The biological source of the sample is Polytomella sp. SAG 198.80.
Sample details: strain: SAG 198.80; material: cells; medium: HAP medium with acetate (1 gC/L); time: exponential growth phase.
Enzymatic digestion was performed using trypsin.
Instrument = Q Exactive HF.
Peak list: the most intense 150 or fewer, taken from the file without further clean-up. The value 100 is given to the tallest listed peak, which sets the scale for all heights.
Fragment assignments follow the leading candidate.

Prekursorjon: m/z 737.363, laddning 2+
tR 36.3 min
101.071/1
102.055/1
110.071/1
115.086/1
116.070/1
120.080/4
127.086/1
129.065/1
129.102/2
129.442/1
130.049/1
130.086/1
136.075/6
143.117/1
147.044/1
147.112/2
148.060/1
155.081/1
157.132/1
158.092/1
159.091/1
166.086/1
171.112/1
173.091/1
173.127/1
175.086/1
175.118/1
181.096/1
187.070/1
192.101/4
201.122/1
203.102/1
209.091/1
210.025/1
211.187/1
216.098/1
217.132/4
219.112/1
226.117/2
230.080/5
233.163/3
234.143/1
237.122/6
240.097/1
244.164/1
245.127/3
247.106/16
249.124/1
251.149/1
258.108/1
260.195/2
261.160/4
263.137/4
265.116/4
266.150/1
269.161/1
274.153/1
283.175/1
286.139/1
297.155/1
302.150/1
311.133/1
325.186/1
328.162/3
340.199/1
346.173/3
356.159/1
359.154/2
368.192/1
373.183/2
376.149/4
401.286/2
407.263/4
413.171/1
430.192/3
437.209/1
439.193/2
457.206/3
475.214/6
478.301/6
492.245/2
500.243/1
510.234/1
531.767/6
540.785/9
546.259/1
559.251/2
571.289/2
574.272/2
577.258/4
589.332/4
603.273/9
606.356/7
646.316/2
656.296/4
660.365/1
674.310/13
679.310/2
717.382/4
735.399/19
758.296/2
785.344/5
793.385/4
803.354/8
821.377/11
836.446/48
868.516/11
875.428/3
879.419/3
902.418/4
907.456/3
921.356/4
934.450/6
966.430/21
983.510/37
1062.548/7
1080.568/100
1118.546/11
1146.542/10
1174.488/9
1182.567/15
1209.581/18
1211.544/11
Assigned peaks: 147.112 y1, 260.195 y2, 407.263 y3, 478.301 y4, 606.356 y5, 735.399 y6, 836.446 y7, 983.510 y8, 1080.568 y9, 540.785 y9 2+, 265.116 b2, 129.102 y1-H2O, 130.086 y1-NH3, 589.332 y5-NH3, 717.382 y6-H2O, 1062.548 y9-H2O, 247.106 b2-H2O, 376.149 b3-H2O, 237.122 a2, 217.132 int(PF-CO), 219.112 int(AF), 233.163 int(FL-CO), 240.097 int(EQ-H2O), 245.127 int(PF), 249.124 int(FT), 258.108 int(EQ), 261.160 int(FL), 328.162 int(PFT-H2O), 346.173 int(PFT), 359.154 int(TEQ), 430.192 int(TEQA), 475.214 int(TEPF), 603.273 int(PFTEQ), 674.310 int(PFTEQA), 101.071 imm(Q), 102.055 imm(E), 120.080 imm(F), 136.075 imm(Y)
Best candidate: YTEPFTEQAFLK, 99%
PTMs: none | Formula: C70H100N14O21 | Monoisotopic mass: 1472.7187 Da | Share of listed intensity explained: 60% | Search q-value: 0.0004 | From protein: Glycine cleavage system P-protein N-terminal domain-containing protein (PPAR00522_LOCUS19934, A0A7S0VS26) | Residues: 152-163 | Residues the ladder does not order: Y1-T2